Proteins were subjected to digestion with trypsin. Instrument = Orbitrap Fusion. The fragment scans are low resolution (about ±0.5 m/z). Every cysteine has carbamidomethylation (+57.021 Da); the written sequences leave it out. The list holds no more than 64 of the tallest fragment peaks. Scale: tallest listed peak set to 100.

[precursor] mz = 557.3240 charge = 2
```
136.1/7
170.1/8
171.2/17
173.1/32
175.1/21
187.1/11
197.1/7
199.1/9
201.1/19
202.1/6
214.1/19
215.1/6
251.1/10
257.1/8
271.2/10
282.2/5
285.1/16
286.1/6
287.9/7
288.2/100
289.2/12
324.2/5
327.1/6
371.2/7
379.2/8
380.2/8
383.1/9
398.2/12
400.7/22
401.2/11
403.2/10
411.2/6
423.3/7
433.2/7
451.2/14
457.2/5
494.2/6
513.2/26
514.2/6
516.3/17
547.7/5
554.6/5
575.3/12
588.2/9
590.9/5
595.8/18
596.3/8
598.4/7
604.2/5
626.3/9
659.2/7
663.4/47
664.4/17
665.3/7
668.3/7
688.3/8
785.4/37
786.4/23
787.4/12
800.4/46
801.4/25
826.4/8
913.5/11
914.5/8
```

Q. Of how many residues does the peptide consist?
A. Peptide length = 9 residues.

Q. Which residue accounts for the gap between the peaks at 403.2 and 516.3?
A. Between the peaks lies a gap of 113.1, matching leucine or isoleucine (L/I), for which the residue mass is 113.1.

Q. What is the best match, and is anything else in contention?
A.
* SLLHFLDLR: 99%

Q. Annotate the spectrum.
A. 175.1 = y1, 288.2 = y2, 403.2 = y3, 516.3 = y4, 663.4 = y5, 800.4 = y6, 400.7 = y6^2+, 913.5 = y7, 457.2 = y7^2+, 201.1 = b2, 451.2 = b4, 598.4 = b5, 826.4 = b7, 271.2 = y2-NH3, 433.2 = b4-H2O, 173.1 = a2, 423.3 = a4, 664.4 = y5 iso1, 801.4 = y6 iso1, 914.5 = y7 iso1

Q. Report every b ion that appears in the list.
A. b2, b4, b5 and b7.

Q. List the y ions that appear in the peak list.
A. y1, y2, y3, y4, y5, y6 and y7.

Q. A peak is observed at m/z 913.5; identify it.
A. It is y7 at m/z 913.5: the last 7 residues (LHFLDLR), charge 1+.